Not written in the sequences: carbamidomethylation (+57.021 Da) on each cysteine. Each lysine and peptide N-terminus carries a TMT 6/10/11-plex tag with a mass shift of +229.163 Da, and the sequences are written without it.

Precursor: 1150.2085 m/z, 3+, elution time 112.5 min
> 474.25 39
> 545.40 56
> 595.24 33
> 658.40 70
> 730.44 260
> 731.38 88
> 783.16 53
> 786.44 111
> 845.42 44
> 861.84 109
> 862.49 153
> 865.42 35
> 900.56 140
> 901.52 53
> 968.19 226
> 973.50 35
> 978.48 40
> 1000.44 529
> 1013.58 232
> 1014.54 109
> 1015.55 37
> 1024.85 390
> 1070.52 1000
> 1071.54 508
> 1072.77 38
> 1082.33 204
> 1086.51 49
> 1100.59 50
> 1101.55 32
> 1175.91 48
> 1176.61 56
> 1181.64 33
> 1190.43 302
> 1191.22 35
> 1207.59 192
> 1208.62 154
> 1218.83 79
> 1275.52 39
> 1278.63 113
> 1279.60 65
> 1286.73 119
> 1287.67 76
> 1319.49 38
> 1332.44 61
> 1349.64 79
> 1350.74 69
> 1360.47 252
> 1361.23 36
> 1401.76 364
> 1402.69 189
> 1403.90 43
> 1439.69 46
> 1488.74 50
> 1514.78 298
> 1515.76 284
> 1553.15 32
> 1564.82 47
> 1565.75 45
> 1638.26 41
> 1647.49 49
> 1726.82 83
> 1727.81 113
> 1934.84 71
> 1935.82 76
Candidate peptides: {"DEALQNISADDLPDSASQAAHPQDSAFSYR": "confident, 99%"}
Mods: only the fixed ones
Cleavages seen: 19 of 29
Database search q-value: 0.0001
Protein: GTPase-activating protein and VPS9 domain-containing protein 1 (GAPVD1, Q14C86)
Protein's organism: Homo sapiens
Measured neutral mass: 3447.604 Da
Stretches of unproven order: D1-E2, A9-D10, P13-D14, S15-A16, S17-Q18, S25-R30
Peaks accounted for:
474.25	b2
545.40	b3
658.40	b4
730.44	y6
731.38	y6+i
786.44	b5
845.42	y7
861.84	y16²⁺
900.56	b6
901.52	b6+i
968.19	y18²⁺
973.50	y8
1013.58	b7
1014.54	b7+i
1024.85	y19²⁺
1070.52	y9
1071.54	y9+i
1082.33	y20²⁺
1100.59	b8
1101.55	b8+i
1190.43	b21²⁺
1207.59	y10
1208.62	y10+i
1218.83	y23²⁺
1278.63	y11
1279.60	y11+i
1286.73	b10
1287.67	b10+i
1349.64	y12
1350.74	y12+i
1360.47	b24²⁺
1401.76	b11
1402.69	b11+i
1514.78	b12
1515.76	b12+i
1564.82	y14
1565.75	y14+i
1726.82	b14
1934.84	y18
1935.82	y18+i

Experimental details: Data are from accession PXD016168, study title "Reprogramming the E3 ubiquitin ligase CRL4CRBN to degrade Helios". Sampled organism(s): Homo sapiens. The digestion used trypsin. The instrument was Orbitrap Fusion Lumos, and the fragmentation method was CID. Fragment m/z values are accurate only to about 0.5.